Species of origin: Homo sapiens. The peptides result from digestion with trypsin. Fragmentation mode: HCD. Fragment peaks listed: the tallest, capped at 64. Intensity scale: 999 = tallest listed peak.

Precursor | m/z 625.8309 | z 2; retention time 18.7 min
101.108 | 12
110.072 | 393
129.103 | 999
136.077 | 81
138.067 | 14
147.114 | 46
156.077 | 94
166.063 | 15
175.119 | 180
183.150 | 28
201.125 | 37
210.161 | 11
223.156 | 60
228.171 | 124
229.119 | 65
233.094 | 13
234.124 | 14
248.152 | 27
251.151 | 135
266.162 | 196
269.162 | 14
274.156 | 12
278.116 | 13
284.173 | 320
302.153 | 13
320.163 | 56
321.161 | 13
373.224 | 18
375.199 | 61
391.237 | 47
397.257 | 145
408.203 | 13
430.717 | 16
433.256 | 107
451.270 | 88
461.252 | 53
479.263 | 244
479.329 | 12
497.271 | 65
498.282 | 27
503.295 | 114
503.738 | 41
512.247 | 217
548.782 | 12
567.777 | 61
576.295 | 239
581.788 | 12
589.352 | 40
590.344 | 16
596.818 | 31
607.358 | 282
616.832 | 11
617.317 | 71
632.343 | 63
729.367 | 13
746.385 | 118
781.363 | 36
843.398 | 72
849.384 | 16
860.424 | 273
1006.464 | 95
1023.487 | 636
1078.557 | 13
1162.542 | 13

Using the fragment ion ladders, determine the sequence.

The precursor, m/z 625.8309 with charge state 2+, has neutral mass 1249.647 Da.

y ladder from the C-terminus, baseline water + proton = 19.018:
y1 175.119: +156.101 = R
y3 375.199: +200.080 = tentatively A + E, order unknown
y4 503.295: +128.096 = K
y5 632.343: +129.048 = E
y6 746.385: +114.042 = N
y7 860.424: +114.039 = N
y8 1023.487: +163.063 = Y
From: last y ion; to: whole peptide (MH+); difference: 227.17 = tentatively K + V, order unknown

The b series goes from the N-terminus, and its starting value is a proton (1.007):
b2 228.171: +227.164 = tentatively K + V, order unknown
b3 391.237: +163.066 = Y

Partial sequence: <227.164>YNNEK<200.080>R.

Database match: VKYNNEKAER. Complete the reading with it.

227.164 Da is VK, whose residues add up to 227.163.
200.080 Da is AE, whose residues add up to 200.080.
Whole peptide: calculated 1249.641 Da, measured 1249.647.

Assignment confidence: almost certain, 99%
Assignments: K immonium at 101.108, Y immonium at 136.077, y1 at 175.119, b2-H2O at 210.161, b2 at 228.171, int(YN) at 278.116, b3-H2O at 373.224, y3 at 375.199, b3 at 391.237, y7++ at 430.717, y4 at 503.295, y8-NH3++ at 503.738, y8++ at 512.247, y9-NH3++ at 567.777, y9++ at 576.295, p-NH3++ at 617.317, y5 at 632.343, y6 at 746.385, y7-NH3 at 843.398, y7 at 860.424, y8-NH3 at 1006.464, y8 at 1023.487